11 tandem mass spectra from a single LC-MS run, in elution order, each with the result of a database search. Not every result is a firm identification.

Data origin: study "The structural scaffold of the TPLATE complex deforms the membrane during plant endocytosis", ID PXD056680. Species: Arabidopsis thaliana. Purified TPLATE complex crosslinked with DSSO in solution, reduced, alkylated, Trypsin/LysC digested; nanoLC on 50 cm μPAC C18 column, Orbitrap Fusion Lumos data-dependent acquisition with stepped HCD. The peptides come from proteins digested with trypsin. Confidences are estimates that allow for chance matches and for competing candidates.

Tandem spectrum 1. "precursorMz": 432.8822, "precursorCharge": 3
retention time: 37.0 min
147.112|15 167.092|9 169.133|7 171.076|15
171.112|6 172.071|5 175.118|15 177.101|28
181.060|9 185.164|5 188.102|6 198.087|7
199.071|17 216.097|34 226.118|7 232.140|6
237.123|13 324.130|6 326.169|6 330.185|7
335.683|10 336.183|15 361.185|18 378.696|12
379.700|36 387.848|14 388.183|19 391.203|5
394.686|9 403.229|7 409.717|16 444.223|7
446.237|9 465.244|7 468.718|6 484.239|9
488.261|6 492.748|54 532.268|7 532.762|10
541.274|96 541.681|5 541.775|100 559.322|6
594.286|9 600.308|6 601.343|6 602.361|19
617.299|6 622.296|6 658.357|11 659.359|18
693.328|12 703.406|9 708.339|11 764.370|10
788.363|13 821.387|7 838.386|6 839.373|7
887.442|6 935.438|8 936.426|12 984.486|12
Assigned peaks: [(147.112, "y1"), (188.102, "a2"), (198.087, "b2-18"), (199.071, "b2-17"), (216.097, "b2"), (361.185, "y9^3+"), (394.686, "y6^2+"), (444.223, "y7^2+"), (465.244, "y4"), (488.261, "int(PPVH[Carbamidomethyl])"), (492.748, "y8^2+"), (532.268, "y9-18^2+"), (532.762, "y9-17^2+"), (541.274, "y9^2+"), (541.775, "y9^2+ M+1"), (594.286, "y5"), (617.299, "int(PPVH[Carbamidomethyl]E)"), (764.370, "int(PPVH[Carbamidomethyl]EF)"), (788.363, "y6"), (887.442, "y7"), (984.486, "y8")]
Proposed sequence: TNPPVH[Carbamidomethyl]EFGNK
Probability correct: 75%

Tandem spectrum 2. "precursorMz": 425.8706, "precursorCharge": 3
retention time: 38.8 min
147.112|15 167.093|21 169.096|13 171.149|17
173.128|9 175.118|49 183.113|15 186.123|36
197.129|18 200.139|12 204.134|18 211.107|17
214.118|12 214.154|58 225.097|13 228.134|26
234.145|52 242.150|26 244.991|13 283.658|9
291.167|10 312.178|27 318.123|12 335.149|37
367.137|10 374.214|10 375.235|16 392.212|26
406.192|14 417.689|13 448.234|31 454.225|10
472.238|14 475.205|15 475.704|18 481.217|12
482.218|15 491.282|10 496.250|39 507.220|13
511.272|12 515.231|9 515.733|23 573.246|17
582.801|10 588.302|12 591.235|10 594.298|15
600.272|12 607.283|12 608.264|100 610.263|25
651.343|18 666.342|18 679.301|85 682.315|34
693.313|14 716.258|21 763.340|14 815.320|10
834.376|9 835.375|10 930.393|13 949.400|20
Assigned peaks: [(147.112, "y1"), (200.139, "a2"), (211.107, "b2-17"), (228.134, "b2"), (234.145, "y2"), (367.137, "int(H[Carbamidomethyl]GD)"), (406.192, "y4"), (417.689, "y7^2+"), (475.205, "y8^2+"), (475.704, "y8^2+ M+1"), (515.733, "y9-18^2+"), (573.246, "y10-17^2+"), (600.272, "y5"), (763.340, "y6"), (834.376, "y7"), (835.375, "y7 M+1"), (949.400, "y8")]
Proposed sequence: LNVDAYH[Carbamidomethyl]GDSK
Probability correct: 70%

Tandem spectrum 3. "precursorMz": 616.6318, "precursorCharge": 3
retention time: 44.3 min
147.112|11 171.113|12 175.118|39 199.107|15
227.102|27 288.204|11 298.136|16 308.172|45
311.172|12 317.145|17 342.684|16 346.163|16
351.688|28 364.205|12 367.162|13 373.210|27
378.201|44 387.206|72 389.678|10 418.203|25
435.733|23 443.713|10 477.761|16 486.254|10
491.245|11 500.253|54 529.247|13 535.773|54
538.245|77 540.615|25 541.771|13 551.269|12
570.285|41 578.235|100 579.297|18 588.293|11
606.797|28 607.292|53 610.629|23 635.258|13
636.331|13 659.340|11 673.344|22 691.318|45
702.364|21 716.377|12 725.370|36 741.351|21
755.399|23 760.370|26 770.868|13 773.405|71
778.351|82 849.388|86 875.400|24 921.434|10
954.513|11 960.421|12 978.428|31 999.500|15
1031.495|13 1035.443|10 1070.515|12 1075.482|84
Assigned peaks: [(171.113, "b2"), (175.118, "y1"), (199.107, "int(PE-28)"), (227.102, "int(PE)"), (308.172, "b3"), (342.684, "b6-18^2+"), (346.163, "y5^2+"), (351.688, "b6^2+"), (378.201, "b7-18^2+"), (387.206, "b7^2+"), (389.678, "y6^2+"), (418.203, "y3"), (435.733, "b8^2+"), (491.245, "b9-18^2+"), (500.253, "b9^2+"), (535.773, "b10^2+"), (538.245, "y9^2+"), (570.285, "b11-18^2+"), (578.235, "y4"), (610.629, "parent-18^3+"), (691.318, "y5"), (702.364, "b6"), (755.399, "b7-18"), (770.868, "y13^2+"), (773.405, "b7"), (778.351, "y6"), (849.388, "y7"), (960.421, "y8-18"), (978.428, "y8"), (999.500, "b9"), (1075.482, "y9")]
Proposed sequence: LGHIH[Carbamidomethyl]SAPEASLC[Carbamidomethyl]QDR
Probability correct: 60%
Could also be: LGH[Carbamidomethyl]IHSAPEASLC[Carbamidomethyl]QDR [5%]
The doubt is over which residue is modified.

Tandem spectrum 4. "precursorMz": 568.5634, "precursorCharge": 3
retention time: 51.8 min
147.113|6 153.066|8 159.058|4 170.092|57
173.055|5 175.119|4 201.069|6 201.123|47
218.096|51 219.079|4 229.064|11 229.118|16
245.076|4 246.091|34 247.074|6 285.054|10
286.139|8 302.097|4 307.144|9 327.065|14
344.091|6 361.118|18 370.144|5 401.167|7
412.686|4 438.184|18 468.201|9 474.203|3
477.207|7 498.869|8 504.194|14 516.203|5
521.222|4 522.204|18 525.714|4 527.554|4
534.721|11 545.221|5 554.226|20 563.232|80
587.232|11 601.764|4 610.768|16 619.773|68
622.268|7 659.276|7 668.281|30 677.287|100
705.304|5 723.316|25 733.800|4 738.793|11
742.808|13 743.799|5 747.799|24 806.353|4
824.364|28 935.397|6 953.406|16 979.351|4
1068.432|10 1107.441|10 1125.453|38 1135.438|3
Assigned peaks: [(147.113, "y1"), (218.096, "a2"), (229.064, "b2-17"), (246.091, "b2"), (307.144, "y2"), (344.091, "b3-17"), (361.118, "b3"), (438.184, "y3"), (474.203, "b4"), (587.232, "y9^2+")]
Proposed sequence: NMDLGDE[Carbamidomethyl]TTTMMC[Carbamidomethyl]K
Probability correct: 30%
Could also be: NMDLGDETTTM[Carbamidomethyl]MC[Carbamidomethyl]K [25%]; NMDLGD[Carbamidomethyl]ETTTMMC[Carbamidomethyl]K [15%]
The doubt is over which residue is modified.

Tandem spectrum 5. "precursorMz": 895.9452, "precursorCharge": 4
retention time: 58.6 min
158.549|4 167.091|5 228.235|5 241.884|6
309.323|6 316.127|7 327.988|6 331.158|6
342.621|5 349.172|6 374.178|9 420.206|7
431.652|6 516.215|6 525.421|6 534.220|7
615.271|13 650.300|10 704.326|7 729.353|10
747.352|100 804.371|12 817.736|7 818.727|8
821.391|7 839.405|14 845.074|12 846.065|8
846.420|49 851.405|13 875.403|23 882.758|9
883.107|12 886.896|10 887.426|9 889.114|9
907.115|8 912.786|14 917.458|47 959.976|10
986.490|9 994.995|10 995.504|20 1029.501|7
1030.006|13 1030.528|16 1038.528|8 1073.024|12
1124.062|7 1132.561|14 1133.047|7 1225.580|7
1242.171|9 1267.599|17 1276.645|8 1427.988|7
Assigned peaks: [(316.127, "b2"), (331.158, "y3-18"), (349.172, "y3"), (374.178, "y7^2+"), (420.206, "y4"), (650.300, "y6"), (729.353, "y7-18"), (747.352, "y7"), (846.420, "y8"), (917.458, "y9"), (986.490, "b18-17^2+"), (994.995, "b18^2+"), (995.504, "b18^2+ M+1"), (1029.501, "b19-18^2+"), (1030.006, "b19-17^2+"), (1030.528, "y10"), (1038.528, "b19^2+"), (1073.024, "b20-18^2+"), (1124.062, "b21-17^2+"), (1132.561, "b21^2+"), (1225.580, "b23^2+"), (1267.599, "b24-17^2+")]
Proposed sequence: EWKPKPVVNH[Carbamidomethyl]NTTQGSGASSTGETLAVPTEASDK
Probability correct: 25%

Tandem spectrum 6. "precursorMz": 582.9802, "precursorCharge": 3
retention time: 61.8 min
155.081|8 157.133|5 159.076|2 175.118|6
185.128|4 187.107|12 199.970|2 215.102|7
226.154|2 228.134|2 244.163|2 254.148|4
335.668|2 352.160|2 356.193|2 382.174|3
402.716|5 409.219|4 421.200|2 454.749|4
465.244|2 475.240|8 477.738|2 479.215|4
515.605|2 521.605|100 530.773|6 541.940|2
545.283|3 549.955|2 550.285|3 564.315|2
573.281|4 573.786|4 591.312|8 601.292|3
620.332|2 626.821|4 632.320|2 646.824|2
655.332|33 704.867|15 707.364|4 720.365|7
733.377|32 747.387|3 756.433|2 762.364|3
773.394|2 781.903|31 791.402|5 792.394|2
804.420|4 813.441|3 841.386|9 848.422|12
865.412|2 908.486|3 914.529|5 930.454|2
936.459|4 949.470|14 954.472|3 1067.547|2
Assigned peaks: [(157.133, "a2"), (175.118, "y1"), (185.128, "b2"), (228.134, "int(VGA)"), (254.148, "int(PGV)"), (356.193, "int(GANL)"), (421.200, "y7^2+"), (477.738, "y8^2+"), (521.605, "y15^3+"), (545.283, "y16^3+"), (626.821, "y11^2+"), (646.824, "y12-17^2+"), (655.332, "y12^2+"), (704.867, "y13^2+"), (733.377, "y14^2+"), (773.394, "y15-17^2+"), (781.903, "y15^2+"), (841.386, "y7"), (936.459, "y8-18"), (954.472, "y8"), (1067.547, "y9")]
Proposed sequence: IAPGVGANLLGQH[Carbamidomethyl]SAER
Probability correct: 55%
Could also be: IAPGVGANLLGQHSAE[Carbamidomethyl]R [15%]
The doubt is over which residue is modified.

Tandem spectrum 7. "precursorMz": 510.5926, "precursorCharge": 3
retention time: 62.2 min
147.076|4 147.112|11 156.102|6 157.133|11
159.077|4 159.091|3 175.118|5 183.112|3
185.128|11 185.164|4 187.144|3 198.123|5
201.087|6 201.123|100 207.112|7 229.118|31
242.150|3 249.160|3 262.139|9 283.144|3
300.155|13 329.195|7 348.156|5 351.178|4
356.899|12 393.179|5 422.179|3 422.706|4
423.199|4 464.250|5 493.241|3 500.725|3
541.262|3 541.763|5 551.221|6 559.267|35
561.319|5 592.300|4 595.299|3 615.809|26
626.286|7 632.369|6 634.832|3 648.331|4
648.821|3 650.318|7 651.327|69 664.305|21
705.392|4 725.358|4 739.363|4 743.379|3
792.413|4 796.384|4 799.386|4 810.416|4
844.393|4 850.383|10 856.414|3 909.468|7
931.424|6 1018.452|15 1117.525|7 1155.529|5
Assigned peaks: [(147.112, "y1"), (157.133, "int(IA-28)"), (159.077, "int(SA)"), (185.128, "int(IA)"), (201.123, "a2"), (229.118, "b2"), (262.139, "y2"), (300.155, "b3"), (393.179, "y3"), (500.725, "y9-18^2+"), (559.267, "y10^2+"), (615.809, "y11^2+"), (650.318, "y6"), (651.327, "y12^2+"), (844.393, "y7"), (931.424, "y8"), (1018.452, "y9"), (1117.525, "y10")]
Proposed sequence: DIALVSSH[Carbamidomethyl]SAVMDK
Probability correct: 75%

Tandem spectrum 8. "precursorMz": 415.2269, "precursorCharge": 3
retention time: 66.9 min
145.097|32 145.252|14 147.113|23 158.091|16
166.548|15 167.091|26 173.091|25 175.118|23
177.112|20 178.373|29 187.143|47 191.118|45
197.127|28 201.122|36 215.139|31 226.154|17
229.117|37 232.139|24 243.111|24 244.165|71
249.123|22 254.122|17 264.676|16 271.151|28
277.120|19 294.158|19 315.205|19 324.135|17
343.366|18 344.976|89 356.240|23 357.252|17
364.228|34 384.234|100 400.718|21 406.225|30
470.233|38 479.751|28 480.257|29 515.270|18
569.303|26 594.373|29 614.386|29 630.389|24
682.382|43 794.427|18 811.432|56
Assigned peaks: [(147.113, "y1"), (187.143, "a2"), (197.127, "b2-18"), (215.139, "b2"), (406.225, "y6^2+"), (470.233, "y3"), (479.751, "y7^2+"), (480.257, "y7^2+ M+1"), (515.270, "y8^2+"), (569.303, "y4"), (682.382, "y5"), (811.432, "y6")]
Proposed sequence: LTAFELVH[Carbamidomethyl]EK
Probability correct: 60%
Could also be: LTAFELVHE[Carbamidomethyl]K [10%]
The doubt is over which residue is modified.

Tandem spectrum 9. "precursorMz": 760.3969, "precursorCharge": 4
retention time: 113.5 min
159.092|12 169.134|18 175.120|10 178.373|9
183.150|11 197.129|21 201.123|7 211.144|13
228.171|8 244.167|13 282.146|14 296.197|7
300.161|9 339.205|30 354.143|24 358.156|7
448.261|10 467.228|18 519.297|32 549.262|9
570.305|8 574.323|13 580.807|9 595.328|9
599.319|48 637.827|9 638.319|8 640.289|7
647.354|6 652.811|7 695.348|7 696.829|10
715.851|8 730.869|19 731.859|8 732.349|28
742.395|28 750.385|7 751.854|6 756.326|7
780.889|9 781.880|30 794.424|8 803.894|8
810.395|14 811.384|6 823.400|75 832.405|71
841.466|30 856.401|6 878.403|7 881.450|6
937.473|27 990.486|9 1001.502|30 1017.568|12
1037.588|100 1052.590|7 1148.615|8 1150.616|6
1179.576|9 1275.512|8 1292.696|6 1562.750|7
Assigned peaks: [(169.134, "int(PV-28)"), (183.150, "int(PL-28)"), (197.129, "int(PV)"), (201.123, "int(IS)"), (211.144, "int(PL)"), (244.167, "y2"), (296.197, "int(PVV)"), (339.205, "int(PLQ)"), (354.143, "b3"), (448.261, "y4"), (467.228, "b4"), (519.297, "y9^2+"), (595.328, "y5"), (640.289, "b11^2+"), (696.829, "b12^2+"), (732.349, "b13^2+"), (742.395, "y6"), (756.326, "b7"), (781.880, "b14^2+"), (823.400, "b15-18^2+"), (832.405, "b15^2+"), (841.466, "y7"), (937.473, "b17^2+"), (1001.502, "b18^2+"), (1037.588, "y9"), (1148.615, "y10-17"), (1562.750, "b14")]
Proposed sequence: SEHISSDTEVH[Carbamidomethyl]LAVTPLQPVVFFGFPK
Probability correct: 60%
Could also be: SEHISSDTE[Carbamidomethyl]VHLAVTPLQPVVFFGFPK [15%]
The doubt is over which residue is modified.

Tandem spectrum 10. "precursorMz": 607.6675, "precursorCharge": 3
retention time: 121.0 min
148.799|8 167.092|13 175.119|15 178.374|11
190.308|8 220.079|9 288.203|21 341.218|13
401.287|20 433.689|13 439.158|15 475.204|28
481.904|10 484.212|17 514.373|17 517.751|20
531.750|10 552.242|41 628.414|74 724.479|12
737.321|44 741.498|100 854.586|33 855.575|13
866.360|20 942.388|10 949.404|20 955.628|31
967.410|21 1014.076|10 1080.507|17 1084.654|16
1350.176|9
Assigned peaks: [(167.092, "a1"), (175.119, "y1"), (220.079, "b3^2+"), (288.203, "y2"), (341.218, "int(LLN)"), (401.287, "y3"), (433.689, "b7^2+"), (439.158, "b3"), (475.204, "b8-18^2+"), (484.212, "b8^2+"), (514.373, "y4"), (531.750, "b9-18^2+"), (552.242, "b4"), (628.414, "y5"), (724.479, "y6-17"), (737.321, "b6"), (741.498, "y6"), (854.586, "y7"), (866.360, "b7"), (949.404, "b8-18"), (955.628, "y8"), (967.410, "b8"), (1080.507, "b9")]
Proposed sequence: [Carbamidomethyl]-HDELGQETLLNLLLR
Probability correct: 30%
Could also be: H[Carbamidomethyl]DELGQETLLNLLLR [30%]; HDE[Carbamidomethyl]LGQETLLNLLLR [5%]
The doubt is over which residue is modified.

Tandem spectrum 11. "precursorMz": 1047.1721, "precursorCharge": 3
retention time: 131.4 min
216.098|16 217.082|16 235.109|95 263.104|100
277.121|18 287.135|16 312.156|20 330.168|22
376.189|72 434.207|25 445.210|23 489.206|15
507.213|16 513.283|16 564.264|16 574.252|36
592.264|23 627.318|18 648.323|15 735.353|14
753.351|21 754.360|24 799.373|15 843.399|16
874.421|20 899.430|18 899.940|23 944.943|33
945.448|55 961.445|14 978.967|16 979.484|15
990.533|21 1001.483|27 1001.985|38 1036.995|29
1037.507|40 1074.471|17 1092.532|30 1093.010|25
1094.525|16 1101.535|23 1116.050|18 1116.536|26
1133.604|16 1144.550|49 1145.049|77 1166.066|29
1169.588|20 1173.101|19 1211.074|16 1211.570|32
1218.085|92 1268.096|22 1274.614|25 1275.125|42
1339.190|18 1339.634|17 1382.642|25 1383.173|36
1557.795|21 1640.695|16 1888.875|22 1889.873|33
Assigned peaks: [(216.098, "int(SQ)"), (217.082, "int(SE)"), (235.109, "a2"), (263.104, "b2"), (287.135, "int(SQA)"), (312.156, "int(LSE-18)"), (330.168, "int(LSE)"), (376.189, "b3"), (434.207, "int(FSQA)"), (445.210, "b4-18"), (574.252, "b5-18"), (592.264, "b5"), (735.353, "y8-18"), (753.351, "y8"), (944.943, "y18^2+"), (945.448, "y18^2+ M+1"), (1001.483, "y19^2+"), (1001.985, "y19^2+ M+1"), (1036.995, "y20^2+"), (1144.550, "y22^2+"), (1145.049, "y22^2+ M+1"), (1218.085, "y23^2+"), (1274.614, "y24^2+"), (1275.125, "y24^2+ M+1"), (1888.875, "y18"), (1889.873, "y18 M+1")]
Proposed sequence: DFLSEIFSQAISEDTSTVRPYPHDGAAVS
Probability correct: 90%
Calculated mass: 3138.4782 Da
Precursor error: +5.2 ppm
Share of listed intensity explained: 57%
Backbone bonds with an ion: 9 of 28
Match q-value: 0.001